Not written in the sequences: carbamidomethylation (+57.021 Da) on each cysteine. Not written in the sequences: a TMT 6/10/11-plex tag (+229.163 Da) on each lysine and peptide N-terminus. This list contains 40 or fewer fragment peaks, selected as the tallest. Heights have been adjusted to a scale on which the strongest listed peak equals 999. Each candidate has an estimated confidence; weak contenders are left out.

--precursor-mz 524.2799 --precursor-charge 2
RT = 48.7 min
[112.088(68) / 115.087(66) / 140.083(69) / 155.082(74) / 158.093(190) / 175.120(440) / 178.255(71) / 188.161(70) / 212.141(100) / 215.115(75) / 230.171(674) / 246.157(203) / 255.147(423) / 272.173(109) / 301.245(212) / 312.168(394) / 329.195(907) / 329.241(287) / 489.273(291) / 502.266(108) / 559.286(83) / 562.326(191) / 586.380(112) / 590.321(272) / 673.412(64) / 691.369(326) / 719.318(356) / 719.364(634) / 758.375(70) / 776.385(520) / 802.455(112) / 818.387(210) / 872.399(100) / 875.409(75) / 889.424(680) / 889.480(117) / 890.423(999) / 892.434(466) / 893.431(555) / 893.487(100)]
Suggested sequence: VCTEGPR - very strong
Mass error: +6.7 ppm
Bond coverage: 6 of 6
From protein: Probable 6-oxopurine nucleoside phosphorylase (Dhaf_3766, B8FRM2)
Species: Desulfitobacterium hafniense
Specificity: one end was not made by the enzyme
Peak labels:
175.120 y1
272.173 y2
329.195 y3
559.286 y5
719.318 y6
329.241 b1
489.273 b2
590.321 b3
719.364 b4
776.385 b5
158.093 y1-NH3
255.147 y2-NH3
312.168 y3-NH3
758.375 b5-H2O
301.245 a1
562.326 a3
691.369 a4
155.082 internal GP
112.088 immonium R-NH3
230.171 cleaved tag

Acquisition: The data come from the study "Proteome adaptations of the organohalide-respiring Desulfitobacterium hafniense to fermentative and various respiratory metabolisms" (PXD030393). The analysed material came from Desulfitobacterium hafniense DCB-2. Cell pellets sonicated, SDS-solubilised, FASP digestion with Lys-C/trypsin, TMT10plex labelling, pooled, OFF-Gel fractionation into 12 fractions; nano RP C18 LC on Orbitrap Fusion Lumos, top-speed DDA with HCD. Sample conditions: strain: DCB-2; material: cells; extract: OFF-Gel peptide fraction; fraction: 07. Cleaved with trypsin. The measurements used Orbitrap Fusion Lumos as the mass spectrometer and HCD for fragmentation.